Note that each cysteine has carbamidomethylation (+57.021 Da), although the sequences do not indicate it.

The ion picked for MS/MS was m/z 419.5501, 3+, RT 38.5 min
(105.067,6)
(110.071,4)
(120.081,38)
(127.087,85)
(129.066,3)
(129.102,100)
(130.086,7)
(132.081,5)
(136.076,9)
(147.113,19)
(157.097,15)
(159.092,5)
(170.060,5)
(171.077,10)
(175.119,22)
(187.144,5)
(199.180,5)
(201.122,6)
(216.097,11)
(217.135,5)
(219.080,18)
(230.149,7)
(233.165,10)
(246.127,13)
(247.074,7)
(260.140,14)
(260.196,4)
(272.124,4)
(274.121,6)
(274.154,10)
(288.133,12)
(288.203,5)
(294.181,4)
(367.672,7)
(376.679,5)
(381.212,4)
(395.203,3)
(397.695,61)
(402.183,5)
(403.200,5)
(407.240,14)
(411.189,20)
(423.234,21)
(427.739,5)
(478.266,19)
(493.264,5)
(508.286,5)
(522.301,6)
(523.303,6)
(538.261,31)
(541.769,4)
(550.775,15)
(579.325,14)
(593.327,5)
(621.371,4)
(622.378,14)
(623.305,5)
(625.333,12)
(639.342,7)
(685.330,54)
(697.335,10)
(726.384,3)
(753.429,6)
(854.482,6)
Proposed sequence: GVDMTKFPSFK (almost certain)
PTMs: none
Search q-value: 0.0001
Taxon: Psylliodes chrysocephalus
Order not shown by the fragments: G1-V2
Peak annotations: y_1 147.113; y_2 294.181; y_3 381.212; y_4 478.266; y_5 625.333; y_6 753.429; y_7 854.482; y_7^2+ 427.739; y_8^2+ 493.264; y_9^2+ 550.775; b_2 157.097; b_3 272.124; y_1-NH3 130.086; y_9-H2O^2+ 541.769; a_2 129.102; imm F 120.081

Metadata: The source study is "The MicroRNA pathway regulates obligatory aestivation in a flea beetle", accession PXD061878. The sample was prepared from Psylliodes chrysocephalus. Conditions of this sample: material: whole body, adult females (pool of 4). The proteins were cleaved with trypsin. MS/MS on Q Exactive, fragmentation by HCD.